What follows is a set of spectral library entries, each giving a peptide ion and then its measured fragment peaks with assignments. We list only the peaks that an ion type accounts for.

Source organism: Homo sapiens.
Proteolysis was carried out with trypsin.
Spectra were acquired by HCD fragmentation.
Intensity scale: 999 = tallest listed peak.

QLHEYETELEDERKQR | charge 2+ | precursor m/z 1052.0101
175.119   233 y1 | 214.154   42 a2 | 224.138   55 b2-H2O | 249.097   50 internal HE-H2O | 267.109   131 internal HE | 303.177   58 y2 | 361.198   102 b3-H2O | 362.180   135 b3-NH3 | 379.208   159 b3 | 431.271   133 y3
490.243   66 b4-H2O | 491.223   172 b4-NH3 | 508.252   80 b4 | 559.216   45 internal HEYE | 587.371   105 y4 | 654.289   63 b5-NH3 | 698.404   42 y5-H2O | 699.393   94 y5-NH3 | 716.415   347 y5 | 782.347   38 b6-H2O
783.333   95 b6-NH3 | 798.383   79 y12^2 | 800.355   52 b6 | 831.442   60 y6 | 922.923   75 y14-NH3^2 | 931.433   108 y14^2 | 931.935   170 y14^2 13C | 943.466   40 y7-NH3 | 964.962   42 b15^2 | 1012.445   44 b8-H2O
1043.007   365 p-H2O^2 | 1043.499   999 p-NH3^2 | 1056.547   42 y8-NH3 | 1073.569   42 y8 | 1286.630   49 y10-NH3 | 1303.663   59 y10 | 1369.587   53 b11-H2O | 1370.582   72 b11-NH3 | 1415.679   38 y11-NH3 | 1578.734   59 y12-NH3
Estimated probability: 99%